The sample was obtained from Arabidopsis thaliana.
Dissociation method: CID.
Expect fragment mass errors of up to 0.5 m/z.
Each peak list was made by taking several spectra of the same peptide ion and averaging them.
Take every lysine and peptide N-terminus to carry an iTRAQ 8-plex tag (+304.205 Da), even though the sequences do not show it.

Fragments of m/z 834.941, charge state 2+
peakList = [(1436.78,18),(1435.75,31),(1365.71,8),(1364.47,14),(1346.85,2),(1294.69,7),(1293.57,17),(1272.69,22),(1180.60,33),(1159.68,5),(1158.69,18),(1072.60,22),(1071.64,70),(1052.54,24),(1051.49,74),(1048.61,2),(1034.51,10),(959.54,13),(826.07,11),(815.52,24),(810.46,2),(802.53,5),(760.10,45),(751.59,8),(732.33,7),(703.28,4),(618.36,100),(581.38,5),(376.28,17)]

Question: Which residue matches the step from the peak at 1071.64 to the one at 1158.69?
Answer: The peaks are 87.05 apart, matching serine (S) with residue mass 87.03.

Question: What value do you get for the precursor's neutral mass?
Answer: Neutral mass: 1667.867 Da; formula: (m/z − 1.00728) × 2.

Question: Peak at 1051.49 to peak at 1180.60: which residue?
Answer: The gap equals 129.11 and corresponds to glutamate (E), which has a residue mass of 129.04.

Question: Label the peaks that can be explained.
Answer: 810.46 = y7; 1051.49 = y10 +PSG; 1180.60 = y11 +E; 1293.57 = y12 +L; 376.28 = b1 +A; 618.36 = b3 +LE; 802.53 = b5 +PS; 1071.64 = b8 +GVI; 1158.69 = b9 +S; 1272.69 = b10 +N; 1435.75 = b11 +Y; 581.38 = y5-17; 1034.51 = y10-17; 826.07 = parent-18^2+; 1052.54 = y10 isotope; 1072.60 = b8 isotope; 1159.68 = b9 isotope; 1294.69 = y12 isotope; 1436.78 = b11 isotope

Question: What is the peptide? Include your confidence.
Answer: ALEPSGVISNYTN
Probability correct: 99%

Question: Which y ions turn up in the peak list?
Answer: y7, y10, y11 and y12.

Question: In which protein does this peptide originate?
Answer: Allene oxide cyclase 2, chloroplastic (AOC2, Q9LS02), residues 241 to 253.